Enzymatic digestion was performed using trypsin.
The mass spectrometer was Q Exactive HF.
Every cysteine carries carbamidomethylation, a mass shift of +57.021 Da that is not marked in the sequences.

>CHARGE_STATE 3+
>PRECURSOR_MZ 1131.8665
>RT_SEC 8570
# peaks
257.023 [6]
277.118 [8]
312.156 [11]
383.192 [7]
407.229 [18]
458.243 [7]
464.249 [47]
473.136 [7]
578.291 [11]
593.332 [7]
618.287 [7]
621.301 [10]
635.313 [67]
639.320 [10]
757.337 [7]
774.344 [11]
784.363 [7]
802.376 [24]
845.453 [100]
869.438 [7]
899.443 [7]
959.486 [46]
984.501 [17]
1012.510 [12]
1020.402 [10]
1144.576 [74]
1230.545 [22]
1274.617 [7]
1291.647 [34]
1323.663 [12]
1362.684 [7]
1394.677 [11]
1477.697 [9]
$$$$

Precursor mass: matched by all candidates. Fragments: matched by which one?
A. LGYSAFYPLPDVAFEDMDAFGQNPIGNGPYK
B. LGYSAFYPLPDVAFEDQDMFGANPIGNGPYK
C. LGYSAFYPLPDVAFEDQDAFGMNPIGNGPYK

A, which is LGYSAFYPLPDVAFEDMDAFGQNPIGNGPYK. Matches among the b and y ions: 16 for A, 12 for B and 12 for C.

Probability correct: 0.99
Ion assignments:
277.118 internal FE
312.156 internal PDV
383.192 internal PDVA
407.229 y3
464.249 y4
578.291 y5
593.332 internal PLPDVA
618.287 y6-NH3
621.301 b6-H2O
635.313 y6
639.320 b6
784.363 b7-H2O
802.376 b7
845.453 y8
899.443 b8
959.486 y9
1012.510 b9
1144.576 y11
1274.617 y12-NH3
1291.647 y12
1323.663 b12
1362.684 y13
1394.677 b13
1477.697 y14